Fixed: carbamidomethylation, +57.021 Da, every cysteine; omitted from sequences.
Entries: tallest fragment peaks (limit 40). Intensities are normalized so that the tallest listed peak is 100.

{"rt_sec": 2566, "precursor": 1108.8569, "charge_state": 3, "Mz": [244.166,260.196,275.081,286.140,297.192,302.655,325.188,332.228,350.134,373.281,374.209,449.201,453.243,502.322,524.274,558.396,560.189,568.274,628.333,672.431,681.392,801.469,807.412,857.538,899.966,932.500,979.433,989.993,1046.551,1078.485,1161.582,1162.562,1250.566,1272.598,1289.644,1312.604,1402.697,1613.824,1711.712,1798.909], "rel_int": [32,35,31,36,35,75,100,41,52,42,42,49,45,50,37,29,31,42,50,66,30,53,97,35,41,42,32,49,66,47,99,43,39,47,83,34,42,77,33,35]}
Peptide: GKYGLDACNVGDEGGFAPNIQDNMEGLELLK (0.99)
Modifications: only the fixed ones | Elemental formula: C142H222N38O50S2 | Theoretical neutral mass: 3323.5438 Da | Backbone bonds with an ion: 15 of 30 | Taxon: Echinococcus multilocularis | Neutral mass: 3323.549 Da | Stretches of unproven order: G1-N9, E13-A17, P18-N19, G26-L27, L30-K31
Peak assignments:
- y2, 260.196
- CN internal, 275.081
- GLD internal, 286.140
- PNI internal, 325.188
- y3, 373.281
- YGLD internal, 449.201
- PNIQ internal, 453.243
- y4, 502.322
- b11^2, 568.274
- y6, 672.431
- y7, 801.469
- y14^2, 807.412
- y8, 932.500
- b9, 979.433
- y9, 1046.551
- b10, 1078.485
- y10, 1161.582
- b12, 1250.566
- y11-NH3, 1272.598
- y11, 1289.644
- y12, 1402.697
- y14, 1613.824
- b17, 1711.712

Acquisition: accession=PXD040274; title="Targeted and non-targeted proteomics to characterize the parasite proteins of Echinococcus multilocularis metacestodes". Derived from Echinococcus multilocularis. Conditions of this sample: material: metacestode vesicle tissue; method: nanoLC C18, Q Exactive, data-dependent label-free. The proteins had been digested by trypsin. Peptides were fragmented with HCD.